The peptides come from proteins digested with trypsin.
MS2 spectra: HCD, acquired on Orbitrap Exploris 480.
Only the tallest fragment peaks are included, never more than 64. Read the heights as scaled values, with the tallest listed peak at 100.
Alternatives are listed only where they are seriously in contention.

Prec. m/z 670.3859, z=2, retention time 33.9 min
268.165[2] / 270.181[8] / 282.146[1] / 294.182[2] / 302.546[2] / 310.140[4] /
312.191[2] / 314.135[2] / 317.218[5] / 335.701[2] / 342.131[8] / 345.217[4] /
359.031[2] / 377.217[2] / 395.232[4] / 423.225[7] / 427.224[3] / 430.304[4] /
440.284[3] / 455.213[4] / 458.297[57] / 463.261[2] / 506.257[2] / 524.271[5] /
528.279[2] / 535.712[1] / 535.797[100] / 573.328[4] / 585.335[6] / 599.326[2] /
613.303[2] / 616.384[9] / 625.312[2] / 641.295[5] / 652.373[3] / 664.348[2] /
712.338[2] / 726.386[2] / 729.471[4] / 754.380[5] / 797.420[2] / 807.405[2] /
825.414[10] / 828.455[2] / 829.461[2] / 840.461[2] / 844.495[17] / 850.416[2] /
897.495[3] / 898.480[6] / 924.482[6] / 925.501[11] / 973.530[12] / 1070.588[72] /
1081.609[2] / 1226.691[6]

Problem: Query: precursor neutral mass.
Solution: 1338.757 Da. Working: subtract the proton mass 1.00728 from the m/z, then multiply by 2.

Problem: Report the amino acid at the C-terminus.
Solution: Lysine [K].

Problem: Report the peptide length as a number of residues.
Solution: A total of 12 residues.

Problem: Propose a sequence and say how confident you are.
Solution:
1. IGVPEDIWLAVK (confidence 99%)

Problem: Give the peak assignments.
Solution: 317.218 = y3; 430.304 = y4; 616.384 = y5; 729.471 = y6; 844.495 = y7; 973.530 = y8; 1070.588 = y9; 535.797 = y9++; 585.335 = y10++; 1226.691 = y11; 270.181 = b3; 342.131 = int PED; 455.213 = int PEDI; 641.295 = int PEDIW; 754.380 = int PEDIWL

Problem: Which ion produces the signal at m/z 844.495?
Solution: The ion observed at m/z 844.495 is y7. It represents the last 7 residues (DIWLAVK), charge 1+.

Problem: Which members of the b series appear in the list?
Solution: b3.

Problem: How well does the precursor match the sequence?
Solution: The theoretical value, m/z 670.3846, yields a relative error of +1.9 ppm.